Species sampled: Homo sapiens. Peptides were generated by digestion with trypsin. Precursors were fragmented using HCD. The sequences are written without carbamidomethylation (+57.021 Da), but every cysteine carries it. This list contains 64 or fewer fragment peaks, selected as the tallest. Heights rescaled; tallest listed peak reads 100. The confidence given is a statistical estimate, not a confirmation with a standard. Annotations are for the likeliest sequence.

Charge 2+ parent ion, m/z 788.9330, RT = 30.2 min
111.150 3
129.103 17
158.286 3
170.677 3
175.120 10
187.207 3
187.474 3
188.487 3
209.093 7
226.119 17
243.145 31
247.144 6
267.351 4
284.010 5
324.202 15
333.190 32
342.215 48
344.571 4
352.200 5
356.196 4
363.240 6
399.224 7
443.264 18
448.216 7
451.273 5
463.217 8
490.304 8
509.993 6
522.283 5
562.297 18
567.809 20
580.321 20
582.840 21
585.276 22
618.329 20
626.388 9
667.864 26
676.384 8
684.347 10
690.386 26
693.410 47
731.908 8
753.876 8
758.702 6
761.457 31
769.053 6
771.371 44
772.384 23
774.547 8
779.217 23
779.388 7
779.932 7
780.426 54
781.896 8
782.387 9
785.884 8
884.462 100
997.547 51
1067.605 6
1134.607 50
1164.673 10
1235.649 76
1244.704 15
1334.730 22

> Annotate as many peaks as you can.
175.120 -> y1+; 226.119 -> b2-NH3+; 243.145 -> b2+; 324.202 -> b3-H2O+; 333.190 -> y3+; 342.215 -> b3+; 352.200 -> int(THI); 443.264 -> b4+; 448.216 -> y4+; 567.809 -> y10++; 580.321 -> b5+; 585.276 -> y5+; 618.329 -> y11++; 667.864 -> y12++; 676.384 -> b6-NH3+; 684.347 -> y6+; 693.410 -> b6+; 731.908 -> y13++; 771.371 -> y7+; 779.932 -> parent-H2O++; 780.426 -> parent-NH3++; 884.462 -> y8+; 997.547 -> y9+; 1134.607 -> y10+; 1235.649 -> y11+; 1334.730 -> y12+

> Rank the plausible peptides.
* NKVTHILSVHDSAR (confidence 99%)

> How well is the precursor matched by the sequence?
The theoretical m/z is 788.9313, which gives an error of +2.1 ppm.